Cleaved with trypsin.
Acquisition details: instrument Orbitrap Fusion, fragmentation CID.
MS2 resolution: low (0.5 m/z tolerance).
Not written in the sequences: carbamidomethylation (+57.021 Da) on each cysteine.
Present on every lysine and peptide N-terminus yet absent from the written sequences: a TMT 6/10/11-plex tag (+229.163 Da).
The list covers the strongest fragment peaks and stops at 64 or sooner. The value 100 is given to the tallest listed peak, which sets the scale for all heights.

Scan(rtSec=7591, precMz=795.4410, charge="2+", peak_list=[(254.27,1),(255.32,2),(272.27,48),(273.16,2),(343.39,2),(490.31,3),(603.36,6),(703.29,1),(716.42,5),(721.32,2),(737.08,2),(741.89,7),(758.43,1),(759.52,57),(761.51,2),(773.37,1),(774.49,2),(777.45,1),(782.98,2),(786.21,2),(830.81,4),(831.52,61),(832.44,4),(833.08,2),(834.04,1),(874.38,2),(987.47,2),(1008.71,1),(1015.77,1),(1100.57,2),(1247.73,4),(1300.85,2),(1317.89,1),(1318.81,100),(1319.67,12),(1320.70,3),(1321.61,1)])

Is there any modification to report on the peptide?
Modifications to report: none.

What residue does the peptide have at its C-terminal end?
The residue is arginine (R).

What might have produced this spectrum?
#1 LFIIDPSSTDPR (confident, 99%)

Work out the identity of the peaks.
1318.81 → b10+
831.52 → b5+
759.52 → y7+
272.27 → y2+
1319.67 → b10+ 13C
603.36 → b3+
716.42 → b4+
832.44 → b5+ 13C
1247.73 → y11+
490.31 → b2+
987.47 → y9+

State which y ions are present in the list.
y2, y7, y9 and y11.

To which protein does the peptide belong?
Intraflagellar transport protein 122 homolog (PAPYR_6413, A0ABQ8UJX9), residues 40 to 51.

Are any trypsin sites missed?
No, none.